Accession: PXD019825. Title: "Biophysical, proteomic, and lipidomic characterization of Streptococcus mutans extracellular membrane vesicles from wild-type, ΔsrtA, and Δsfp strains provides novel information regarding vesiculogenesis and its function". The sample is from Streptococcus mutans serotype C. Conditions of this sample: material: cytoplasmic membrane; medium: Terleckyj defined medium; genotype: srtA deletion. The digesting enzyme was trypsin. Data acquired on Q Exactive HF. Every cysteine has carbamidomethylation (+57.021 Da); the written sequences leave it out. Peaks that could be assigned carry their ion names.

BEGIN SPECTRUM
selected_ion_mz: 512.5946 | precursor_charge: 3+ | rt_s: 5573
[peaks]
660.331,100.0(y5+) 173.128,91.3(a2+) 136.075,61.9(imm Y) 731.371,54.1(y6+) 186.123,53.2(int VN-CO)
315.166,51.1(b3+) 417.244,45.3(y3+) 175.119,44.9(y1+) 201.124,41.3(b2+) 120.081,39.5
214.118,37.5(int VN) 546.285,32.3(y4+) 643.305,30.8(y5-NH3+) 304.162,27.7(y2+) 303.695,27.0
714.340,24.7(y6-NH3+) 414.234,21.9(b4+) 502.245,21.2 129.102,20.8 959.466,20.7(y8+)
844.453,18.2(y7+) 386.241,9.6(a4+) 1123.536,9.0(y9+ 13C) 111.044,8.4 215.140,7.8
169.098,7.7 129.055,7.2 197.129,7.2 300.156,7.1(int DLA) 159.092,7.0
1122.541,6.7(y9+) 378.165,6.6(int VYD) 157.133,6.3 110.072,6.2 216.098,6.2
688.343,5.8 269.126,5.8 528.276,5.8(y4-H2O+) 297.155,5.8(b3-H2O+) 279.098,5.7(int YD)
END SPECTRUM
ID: TVNVYDLANELER
Posterior probability: 99%
Modifications: none
Chemical formula: C66H106N18O24
Calculated monoisotopic mass: 1534.7627 Da
Share of listed intensity explained: 82%
Backbone bonds with an ion: 11 of 12
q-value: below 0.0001
Protein: UPF0342 protein SMU_782 (SMU_782, Q8DUV9)
Observed mass: 1534.762 Da
Residues whose order the peaks leave open: T1-V2